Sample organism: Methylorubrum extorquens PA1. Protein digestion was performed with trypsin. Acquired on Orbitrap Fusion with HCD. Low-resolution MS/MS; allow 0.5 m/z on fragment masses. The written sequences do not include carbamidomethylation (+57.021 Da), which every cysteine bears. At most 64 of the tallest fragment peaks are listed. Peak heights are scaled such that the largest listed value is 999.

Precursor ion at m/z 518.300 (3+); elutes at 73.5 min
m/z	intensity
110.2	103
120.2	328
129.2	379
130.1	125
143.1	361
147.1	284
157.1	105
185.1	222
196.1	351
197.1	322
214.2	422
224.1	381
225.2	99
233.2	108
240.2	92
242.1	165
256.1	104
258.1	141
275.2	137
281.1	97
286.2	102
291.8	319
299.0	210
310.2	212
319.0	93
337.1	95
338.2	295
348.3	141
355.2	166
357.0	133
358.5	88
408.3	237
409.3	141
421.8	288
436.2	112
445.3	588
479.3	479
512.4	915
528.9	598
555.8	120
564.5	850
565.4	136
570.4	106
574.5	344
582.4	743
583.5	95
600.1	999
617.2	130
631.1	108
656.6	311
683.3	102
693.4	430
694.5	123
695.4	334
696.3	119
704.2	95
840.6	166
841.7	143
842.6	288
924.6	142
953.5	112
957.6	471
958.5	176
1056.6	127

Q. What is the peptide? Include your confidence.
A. QLIAAVDFLHGIQK - 0.99

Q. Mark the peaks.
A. 110.2 imm(H), 120.2 imm(F), 129.2 y1-18, 147.1 y1, 214.2 a2, 242.1 b2, 258.1 y2-17, 275.2 y2, 291.8 y5^2, 338.2 b3-17, 348.3 y6^2, 355.2 b3, 408.3 b4-18, 421.8 y7^2, 445.3 y4, 479.3 y8^2, 512.4 precursor-18^3, 528.9 y9^2, 564.5 y10^2, 574.5 b11-18^2, 582.4 y5, 600.1 y11^2, 631.1 b12-18^2, 656.6 y12^2, 695.4 y6, 696.3 y6 iso1, 704.2 b13^2 or y13-18^2, 842.6 y7, 957.6 y8, 958.5 y8 iso1, 1056.6 y9

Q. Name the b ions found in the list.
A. b2 and b3.